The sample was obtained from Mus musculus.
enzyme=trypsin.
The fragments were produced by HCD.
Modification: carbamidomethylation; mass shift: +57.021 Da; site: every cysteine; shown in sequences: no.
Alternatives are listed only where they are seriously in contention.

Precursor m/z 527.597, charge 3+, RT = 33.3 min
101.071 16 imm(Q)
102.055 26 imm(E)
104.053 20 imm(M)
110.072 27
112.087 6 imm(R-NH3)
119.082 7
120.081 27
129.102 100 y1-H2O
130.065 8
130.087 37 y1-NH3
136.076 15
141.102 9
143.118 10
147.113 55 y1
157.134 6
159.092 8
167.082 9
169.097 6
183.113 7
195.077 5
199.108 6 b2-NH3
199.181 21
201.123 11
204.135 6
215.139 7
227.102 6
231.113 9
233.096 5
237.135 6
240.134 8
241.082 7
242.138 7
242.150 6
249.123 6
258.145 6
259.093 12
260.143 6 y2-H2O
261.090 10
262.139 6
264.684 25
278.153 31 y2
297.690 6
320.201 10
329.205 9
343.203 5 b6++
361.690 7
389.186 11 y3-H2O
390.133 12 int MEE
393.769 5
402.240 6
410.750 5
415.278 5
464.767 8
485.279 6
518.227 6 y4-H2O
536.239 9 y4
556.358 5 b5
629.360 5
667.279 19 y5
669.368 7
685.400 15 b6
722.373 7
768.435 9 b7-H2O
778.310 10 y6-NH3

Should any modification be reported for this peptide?
Modifications to report: none.

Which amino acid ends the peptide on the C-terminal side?
Lysine, written K.

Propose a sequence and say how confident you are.
SKRALETQMEEMK [99%]

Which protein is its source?
Myosin-11 (Myh11, O08638), residues 1533 to 1545.

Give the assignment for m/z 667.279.
The ion y5 accounts for m/z 667.279: the last 5 residues (MEEMK), charge 1+.